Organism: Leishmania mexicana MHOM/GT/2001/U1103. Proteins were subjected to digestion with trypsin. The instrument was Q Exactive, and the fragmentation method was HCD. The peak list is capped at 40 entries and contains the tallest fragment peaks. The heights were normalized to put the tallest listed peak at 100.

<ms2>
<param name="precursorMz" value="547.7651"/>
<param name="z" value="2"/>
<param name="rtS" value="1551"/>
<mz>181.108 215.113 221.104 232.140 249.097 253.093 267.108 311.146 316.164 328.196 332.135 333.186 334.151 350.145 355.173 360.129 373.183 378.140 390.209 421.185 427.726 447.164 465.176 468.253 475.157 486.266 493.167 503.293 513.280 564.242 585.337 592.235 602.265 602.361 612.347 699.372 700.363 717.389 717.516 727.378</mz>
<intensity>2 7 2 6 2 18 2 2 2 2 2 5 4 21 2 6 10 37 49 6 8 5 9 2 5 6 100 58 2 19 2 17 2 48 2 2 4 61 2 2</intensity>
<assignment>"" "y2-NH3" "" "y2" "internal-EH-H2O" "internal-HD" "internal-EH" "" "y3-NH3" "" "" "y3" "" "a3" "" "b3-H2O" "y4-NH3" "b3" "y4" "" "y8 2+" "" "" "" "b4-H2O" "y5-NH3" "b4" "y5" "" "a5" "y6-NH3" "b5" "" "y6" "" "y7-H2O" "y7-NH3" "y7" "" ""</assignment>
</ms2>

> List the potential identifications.
[Gln->pyro-Glu]-QEHDVLGTGR (prob. 99%)

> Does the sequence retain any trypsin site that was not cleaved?
Missed sites: 0.

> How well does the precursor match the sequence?
The m/z should be 547.7649 in theory, so the error is +0.4 ppm.

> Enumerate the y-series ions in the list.
y2, y3, y4, y5, y6, y7 and y8.

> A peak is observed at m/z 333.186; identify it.
m/z 333.186 represents y3, namely the last 3 residues (TGR), charge 1+.